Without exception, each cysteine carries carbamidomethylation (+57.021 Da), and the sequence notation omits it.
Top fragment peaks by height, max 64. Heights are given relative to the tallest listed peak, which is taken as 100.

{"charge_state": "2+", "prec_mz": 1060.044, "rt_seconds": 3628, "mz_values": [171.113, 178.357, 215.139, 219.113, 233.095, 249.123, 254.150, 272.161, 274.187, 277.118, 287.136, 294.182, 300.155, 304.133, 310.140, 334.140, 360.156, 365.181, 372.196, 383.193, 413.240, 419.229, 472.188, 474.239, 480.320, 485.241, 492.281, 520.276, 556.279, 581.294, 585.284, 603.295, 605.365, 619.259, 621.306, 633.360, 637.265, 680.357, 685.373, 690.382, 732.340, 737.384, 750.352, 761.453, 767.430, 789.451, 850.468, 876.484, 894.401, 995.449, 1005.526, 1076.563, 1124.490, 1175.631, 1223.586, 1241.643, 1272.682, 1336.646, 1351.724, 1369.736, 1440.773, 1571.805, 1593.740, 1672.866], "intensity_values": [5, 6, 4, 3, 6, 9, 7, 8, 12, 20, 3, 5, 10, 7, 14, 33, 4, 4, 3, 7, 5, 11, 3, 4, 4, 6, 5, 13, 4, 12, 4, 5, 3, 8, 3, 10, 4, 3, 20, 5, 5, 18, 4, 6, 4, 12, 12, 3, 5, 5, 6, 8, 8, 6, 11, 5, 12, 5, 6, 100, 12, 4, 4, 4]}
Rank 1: FEGITMAPPDPILGVSEAFK
Probability correct: 0.99
Modified residues: none
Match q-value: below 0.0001
Stretches of unproven order: F1-E2, D10-I12, S16-A18, F19-K20
Peak identities: 294.182 y2, 581.294 y5, 680.357 y6, 737.384 y7, 850.468 y8, 1175.631 y11, 1272.682 y12, 1369.736 y13, 685.373 y13^2, 1440.773 y14, 1571.805 y15, 1672.866 y16, 277.118 b2, 334.140 b3, 750.352 b7, 1351.724 y13-18, 732.340 b7-18, 249.123 a2, 171.113 int(GI), 215.139 int(IT), 219.113 int(AF), 233.095 int(TM), 254.150 int(GIT-18), 272.161 int(GIT), 300.155 int(EGI), 304.133 int(TMA), 310.140 int(PPD), 480.320 int(PILGV), 520.276 int(PPDPI), 633.360 int(PPDPIL)

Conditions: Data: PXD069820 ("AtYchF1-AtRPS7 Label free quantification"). The sample was obtained from Arabidopsis thaliana. Experimental condition: material: whole seedlings; time: 11 days old. The enzyme used for digestion was trypsin. Which instrument and fragmentation? Orbitrap Fusion Lumos and HCD.